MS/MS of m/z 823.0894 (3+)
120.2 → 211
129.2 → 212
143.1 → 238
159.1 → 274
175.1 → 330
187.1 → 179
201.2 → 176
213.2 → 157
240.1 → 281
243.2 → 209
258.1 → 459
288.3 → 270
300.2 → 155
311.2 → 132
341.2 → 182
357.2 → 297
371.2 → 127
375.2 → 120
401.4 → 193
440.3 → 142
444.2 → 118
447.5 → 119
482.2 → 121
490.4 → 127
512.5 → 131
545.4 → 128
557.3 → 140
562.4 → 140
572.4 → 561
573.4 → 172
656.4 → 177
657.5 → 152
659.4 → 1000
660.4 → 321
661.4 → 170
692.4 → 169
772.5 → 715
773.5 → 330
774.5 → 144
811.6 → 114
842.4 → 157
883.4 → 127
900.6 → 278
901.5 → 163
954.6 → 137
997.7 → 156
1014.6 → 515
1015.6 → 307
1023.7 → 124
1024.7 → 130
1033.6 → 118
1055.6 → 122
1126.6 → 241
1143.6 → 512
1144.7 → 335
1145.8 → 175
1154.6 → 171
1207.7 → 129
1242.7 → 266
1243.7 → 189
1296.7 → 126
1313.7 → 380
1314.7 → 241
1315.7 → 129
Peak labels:
175.1 y1
288.3 y2
401.4 y3
201.2 y3++
572.4 y5
659.4 y6
772.5 y7
900.6 y8
1014.6 y9
1143.6 y10
1242.7 y11
1313.7 y12
375.2 b4
692.4 b7
954.6 b9
1154.6 b11
1126.6 y10-NH3
357.2 b4-H2O
444.2 b5-H2O
258.1 b3-H2O or y4++
1296.7 y12-NH3 or a13
120.2 imm(F)
573.4 y5 isotope
660.4 y6 isotope
773.5 y7 isotope
901.5 y8 isotope
1015.6 y9 isotope
1144.7 y10 isotope
1243.7 y11 isotope
1314.7 y12 isotope
Best match: STSVSMVDFSIAVENQLSGNLLR
Certainty: 99%
Close rivals: nothing close
Modified residues: none | Calculated mass: 2466.2424 Da | Precursor mass error: +1.6 ppm | Backbone bonds with an ion: 14 of 22 | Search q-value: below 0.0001 | Taxon: Mus musculus | Precursor neutral mass: 2466.246 Da | Stretches of unproven order: S1-V4, S5-V7, D8-F9, S10-I11, G19-N20

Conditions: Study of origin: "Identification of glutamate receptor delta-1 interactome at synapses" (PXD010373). The sample comes from Mus musculus. Sample conditions: strain: Swiss; material: brain synaptic membrane fraction; time: postnatal day 15; extract: immunoprecipitation, on-bead tryptic digest. Proteins were cut into peptides with trypsin. The instrument in this experiment was Orbitrap Fusion Lumos; ions were fragmented by HCD. The fragment scans are low resolution (about ±0.5 m/z).